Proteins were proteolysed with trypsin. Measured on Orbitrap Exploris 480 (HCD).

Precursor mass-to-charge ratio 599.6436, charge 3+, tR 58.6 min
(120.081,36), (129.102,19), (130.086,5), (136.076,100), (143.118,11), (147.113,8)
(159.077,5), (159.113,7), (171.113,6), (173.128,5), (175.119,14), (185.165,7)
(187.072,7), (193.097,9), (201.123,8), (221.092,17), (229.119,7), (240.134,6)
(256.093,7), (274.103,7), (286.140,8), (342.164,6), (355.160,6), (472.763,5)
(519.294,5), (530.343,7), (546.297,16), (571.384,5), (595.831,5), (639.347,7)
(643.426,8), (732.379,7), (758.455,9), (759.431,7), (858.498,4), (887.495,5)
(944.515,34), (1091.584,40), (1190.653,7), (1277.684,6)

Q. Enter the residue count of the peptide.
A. It contains 16 residues.

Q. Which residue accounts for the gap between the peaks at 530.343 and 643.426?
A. Here the gap is 113.083, a match for leucine or isoleucine (L/I) with its residue mass of 113.084.

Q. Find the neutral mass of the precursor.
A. (m/z − 1.00728) × 3 = 1795.909 Da.

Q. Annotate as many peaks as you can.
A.
120.081 immonium F
136.076 immonium Y
143.118 internal GL-CO
159.077 internal AS
171.113 internal GL
175.119 y1
187.072 internal DA
193.097 a2
201.123 internal LD-CO
221.092 b2
229.119 internal LD
256.093 internal DAS-H2O
274.103 internal DAS
286.140 internal GLD
472.763 y8++
530.343 y4
546.297 y9++
595.831 y10++
639.347 y11++
643.426 y5
732.379 y13++
758.455 y6
887.495 y7
944.515 y8
1091.584 y9
1190.653 y10
1277.684 y11

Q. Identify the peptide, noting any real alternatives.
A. {"YGLDASVFGEDINKIR": "very strong"}

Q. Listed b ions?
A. b2.

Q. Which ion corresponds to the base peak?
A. That's immonium Y at m/z 136.076, in other words the immonium ion of tyrosine.

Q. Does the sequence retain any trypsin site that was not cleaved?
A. Number missed: 1, directly after K14.